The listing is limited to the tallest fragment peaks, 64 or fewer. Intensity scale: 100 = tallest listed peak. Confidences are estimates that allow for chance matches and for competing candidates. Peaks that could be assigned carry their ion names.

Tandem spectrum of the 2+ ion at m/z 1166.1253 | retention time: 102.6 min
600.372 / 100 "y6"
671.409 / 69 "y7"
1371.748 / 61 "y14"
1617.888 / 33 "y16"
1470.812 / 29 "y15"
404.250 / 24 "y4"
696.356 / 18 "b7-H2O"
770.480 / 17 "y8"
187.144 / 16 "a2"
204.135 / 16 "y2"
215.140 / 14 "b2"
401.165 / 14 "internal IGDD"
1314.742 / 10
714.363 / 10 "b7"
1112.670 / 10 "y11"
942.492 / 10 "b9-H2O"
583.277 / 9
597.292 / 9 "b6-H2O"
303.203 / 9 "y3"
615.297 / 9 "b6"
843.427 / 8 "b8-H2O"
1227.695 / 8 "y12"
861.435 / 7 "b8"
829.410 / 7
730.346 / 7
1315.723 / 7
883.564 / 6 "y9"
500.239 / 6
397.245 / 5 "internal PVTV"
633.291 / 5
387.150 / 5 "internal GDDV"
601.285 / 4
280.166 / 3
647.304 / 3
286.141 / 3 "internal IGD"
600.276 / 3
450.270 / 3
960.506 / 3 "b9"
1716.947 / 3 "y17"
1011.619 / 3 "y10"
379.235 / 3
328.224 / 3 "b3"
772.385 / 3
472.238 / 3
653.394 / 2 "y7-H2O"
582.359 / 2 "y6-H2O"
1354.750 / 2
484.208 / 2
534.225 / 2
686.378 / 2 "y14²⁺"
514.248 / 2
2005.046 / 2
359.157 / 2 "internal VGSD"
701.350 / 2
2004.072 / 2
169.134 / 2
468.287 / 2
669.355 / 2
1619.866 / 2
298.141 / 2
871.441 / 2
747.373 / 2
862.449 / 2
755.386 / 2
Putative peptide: TIIGDDVFVGSDTQLVAPVTVGK (very strong)
Chemical formula: C104H171N25O35
Calculated mass: 2330.2369 Da
Precursor mass error: -0.4 ppm
Protein match: Bifunctional protein GlmU (glmU, P0ACC8)
Measured neutral mass: 2330.236 Da

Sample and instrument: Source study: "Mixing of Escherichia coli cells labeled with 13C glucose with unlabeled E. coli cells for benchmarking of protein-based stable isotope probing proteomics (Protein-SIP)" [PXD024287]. The sample derives from Escherichia coli. Experimental condition: strain: K-12; material: cell pellet; medium: M9 minimal medium with glucose. Cleaved with trypsin. The mass spectrometer used was Q Exactive Plus, with HCD as the fragmentation method.